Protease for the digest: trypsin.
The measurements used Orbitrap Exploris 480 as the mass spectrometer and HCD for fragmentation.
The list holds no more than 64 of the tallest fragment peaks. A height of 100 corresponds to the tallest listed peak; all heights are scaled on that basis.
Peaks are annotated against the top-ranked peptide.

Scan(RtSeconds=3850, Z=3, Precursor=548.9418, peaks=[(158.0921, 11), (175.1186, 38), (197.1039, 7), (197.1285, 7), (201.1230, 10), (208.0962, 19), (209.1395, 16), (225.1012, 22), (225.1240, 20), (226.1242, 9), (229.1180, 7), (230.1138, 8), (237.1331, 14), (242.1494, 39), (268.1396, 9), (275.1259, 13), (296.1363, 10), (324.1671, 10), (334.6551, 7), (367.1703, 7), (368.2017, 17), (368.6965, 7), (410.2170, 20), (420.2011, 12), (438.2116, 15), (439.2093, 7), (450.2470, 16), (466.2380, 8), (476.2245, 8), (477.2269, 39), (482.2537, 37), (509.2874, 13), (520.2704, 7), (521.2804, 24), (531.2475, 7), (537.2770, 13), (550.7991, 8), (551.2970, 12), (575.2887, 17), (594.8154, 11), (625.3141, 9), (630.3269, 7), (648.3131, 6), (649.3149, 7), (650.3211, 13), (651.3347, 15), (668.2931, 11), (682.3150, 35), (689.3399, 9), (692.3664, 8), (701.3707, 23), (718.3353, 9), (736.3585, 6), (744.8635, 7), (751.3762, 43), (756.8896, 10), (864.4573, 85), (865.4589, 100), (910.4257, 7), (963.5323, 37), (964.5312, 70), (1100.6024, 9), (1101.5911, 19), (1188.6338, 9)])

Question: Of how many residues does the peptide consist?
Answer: 13 residues in total.

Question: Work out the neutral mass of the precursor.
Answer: First m/z − 1.00728, then × 3: 1643.804 Da.

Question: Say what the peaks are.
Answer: 175.1186 -> y1; 450.2470 -> y3; 368.2017 -> y5^2+; 482.2537 -> y7^2+; 575.2887 -> y9^2+; 689.3399 -> y11^2+; 268.1396 -> b2; 682.3150 -> b6; 910.4257 -> b8; 158.0921 -> y1-17; 531.2475 -> y8-17^2+

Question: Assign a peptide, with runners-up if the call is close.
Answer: [Gln->pyro-Glu]-QREVADLDREFQR [99%]
Probably mixed in: LQAAASHVLTEAQFR, 3+, precursor 547.96. Ions: 242.1494 -> b2; 521.2804 -> y4; 650.3211 -> y5; 751.3762 -> y6; 864.4573 -> y7